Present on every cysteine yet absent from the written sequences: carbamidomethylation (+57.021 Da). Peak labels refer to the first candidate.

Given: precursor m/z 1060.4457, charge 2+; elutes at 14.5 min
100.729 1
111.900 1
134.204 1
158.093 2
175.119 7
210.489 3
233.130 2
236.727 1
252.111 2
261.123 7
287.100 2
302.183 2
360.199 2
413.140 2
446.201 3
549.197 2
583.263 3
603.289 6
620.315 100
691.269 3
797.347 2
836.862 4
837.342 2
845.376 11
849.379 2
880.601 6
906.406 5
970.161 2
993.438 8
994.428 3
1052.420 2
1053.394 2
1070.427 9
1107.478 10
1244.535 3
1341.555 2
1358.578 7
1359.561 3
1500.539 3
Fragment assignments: 158.093 (y1-NH3), 175.119 (y1), 233.130 (int. PY-CO), 252.111 (int. NH), 261.123 (int. PY), 287.100 (int. GGGD), 360.199 (y3), 413.140 (b6-H2O), 446.201 (int. PYAN), 583.263 (int. PYANH), 603.289 (y5-NH3), 620.315 (y5), 691.269 (b8), 836.862 (y16-NH3²⁺), 845.376 (y16²⁺), 849.379 (y8), 906.406 (y9), 993.438 (y10), 1107.478 (y11), 1244.535 (y12), 1341.555 (y13-NH3), 1358.578 (y13)
Candidate: GSGGGDPYANHNSGGGDPYANR 99%
Chemical formula: C86H122N30O34
Mass error: +1.4 ppm
Backbone bonds with an ion: 11 of 21
Organism: Phaeodactylum tricornutum
Precursor neutral mass: 2118.877 Da

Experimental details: Sample: Phaeodactylum tricornutum. The sample: strain: Pt1 CCMP2561; material: cells; time: 7 days. Digestion: trypsin. The mass spectrometer used was Q Exactive HF, with HCD as the fragmentation method.